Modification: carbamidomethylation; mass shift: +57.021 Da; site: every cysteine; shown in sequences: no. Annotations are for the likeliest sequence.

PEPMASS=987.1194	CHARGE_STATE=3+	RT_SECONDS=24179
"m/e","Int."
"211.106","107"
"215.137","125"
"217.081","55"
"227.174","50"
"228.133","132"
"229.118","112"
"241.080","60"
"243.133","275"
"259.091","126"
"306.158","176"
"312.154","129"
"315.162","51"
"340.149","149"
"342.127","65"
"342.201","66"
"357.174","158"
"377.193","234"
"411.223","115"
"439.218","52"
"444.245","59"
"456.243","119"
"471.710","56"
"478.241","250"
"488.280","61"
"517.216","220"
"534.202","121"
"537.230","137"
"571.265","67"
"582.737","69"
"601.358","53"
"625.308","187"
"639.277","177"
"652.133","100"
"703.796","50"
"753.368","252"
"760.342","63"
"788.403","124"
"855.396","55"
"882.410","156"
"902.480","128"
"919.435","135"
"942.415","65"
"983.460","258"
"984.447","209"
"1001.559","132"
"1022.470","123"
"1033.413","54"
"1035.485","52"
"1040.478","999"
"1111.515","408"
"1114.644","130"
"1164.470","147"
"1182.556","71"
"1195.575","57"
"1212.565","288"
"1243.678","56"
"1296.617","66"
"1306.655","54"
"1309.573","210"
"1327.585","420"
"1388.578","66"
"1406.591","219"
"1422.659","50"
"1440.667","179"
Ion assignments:
mz,ion
211.106,b2-NH3
215.137,int. LE-CO
217.081,int. DT
227.174,int. IL
228.133,b2
229.118,int. VE
243.133,int. LE
306.158,y2
340.149,b3-NH3
342.201,int. ILD
357.174,b3
377.193,y3
439.218,b4-NH3
456.243,b4
478.241,y4
534.202,int. CMLE
571.265,b5
625.308,y5
753.368,y6
882.410,y7
983.460,y8
1022.470,y9-H2O
1033.413,b9
1040.478,y9
1111.515,y10
1164.470,b10
1212.565,y11
1309.573,y12-H2O
1327.585,y12
1388.578,b12-H2O
1406.591,b12
1422.659,y13-H2O
1440.667,y13
ID: QVEVDSSQCMLEILDTAGTEQFTAMR (0.99)
Modifications: only the fixed ones | Monoisotopic mass: 2958.3409 Da | Protein: small monomeric GTPase (TRIADDRAFT_55369, B3RUQ0)

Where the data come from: Sample from Trichoplax sp. H2. Sample conditions: material: whole animals. Protein cleavage by trypsin. Fragmentation: HCD; instrument: Q Exactive.